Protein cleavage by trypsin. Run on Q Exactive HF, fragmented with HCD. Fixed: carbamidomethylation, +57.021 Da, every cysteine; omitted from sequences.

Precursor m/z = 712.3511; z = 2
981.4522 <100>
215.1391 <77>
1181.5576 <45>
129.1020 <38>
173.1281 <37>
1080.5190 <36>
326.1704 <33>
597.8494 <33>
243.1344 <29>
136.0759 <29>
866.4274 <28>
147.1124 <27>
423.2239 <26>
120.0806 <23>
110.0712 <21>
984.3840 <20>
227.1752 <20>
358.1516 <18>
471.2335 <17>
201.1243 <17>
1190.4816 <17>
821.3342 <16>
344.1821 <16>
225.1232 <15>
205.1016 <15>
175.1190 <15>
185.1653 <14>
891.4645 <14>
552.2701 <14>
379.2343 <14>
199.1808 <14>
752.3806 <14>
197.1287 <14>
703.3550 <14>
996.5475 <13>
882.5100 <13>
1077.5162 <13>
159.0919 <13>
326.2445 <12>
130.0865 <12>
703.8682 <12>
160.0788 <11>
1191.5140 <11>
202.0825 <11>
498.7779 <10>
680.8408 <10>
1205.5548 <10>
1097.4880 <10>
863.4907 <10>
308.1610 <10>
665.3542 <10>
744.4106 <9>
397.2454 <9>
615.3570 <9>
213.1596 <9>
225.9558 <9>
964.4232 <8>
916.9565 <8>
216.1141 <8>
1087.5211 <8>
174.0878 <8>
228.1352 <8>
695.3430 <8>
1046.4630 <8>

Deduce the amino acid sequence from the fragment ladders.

A precursor at m/z 712.3511 with charge 2+ means a neutral mass of 1422.688 Da.

The y-ion series, read from the C-terminus, with a start of 19.018 (water plus a proton):
y1 147.1124: +128.0946 = K
y3 423.2239: +276.1115 = a gap that could be E + F
y4 552.2701: +129.0462 = E
y5 665.3542: +113.0841 = L/I
y6 752.3806: +87.0264 = S
y7 866.4274: +114.0468 = N
y8 981.4522: +115.0248 = D
y9 1080.5190: +99.0668 = V
y10 1181.5576: +101.0386 = T
What remains between the final y ion and the whole peptide (MH+)? 242.14 = a gap that could be E + L/I, or K + N

b series, N-terminal residue first, counted from a proton (1.007):
b2 243.1344: +242.1271 = a gap that could be E + L/I, or K + N
b3 344.1821: +101.0477 = T

These singly charged ions give only part of the sequence: [gap 242.1271]TVDNSLE[gap 276.1115]K. Read L as L or I.

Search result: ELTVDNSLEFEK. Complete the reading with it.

242.1271 = EL (calculated 242.127)
276.1115 = FE (calculated 276.111)
Peptide mass: 1422.688 Da (calculated).

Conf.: 0.99
Peak annotations:
m/z 120.0806: imm F
m/z 129.1020: y1-H2O
m/z 130.0865: y1-NH3
m/z 147.1124: y1
m/z 173.1281: int. TV-CO
m/z 174.0878: int. NS-CO
m/z 201.1243: int. TV
m/z 202.0825: int. NS
m/z 215.1391: a2
m/z 225.1232: b2-H2O
m/z 243.1344: b2
m/z 326.1704: b3-H2O
m/z 344.1821: b3
m/z 423.2239: y3
m/z 552.2701: y4
m/z 665.3542: y5
m/z 703.3550: p-H2O 2+
m/z 752.3806: y6
m/z 866.4274: y7
m/z 964.4232: y8-NH3
m/z 981.4522: y8
m/z 1080.5190: y9
m/z 1181.5576: y10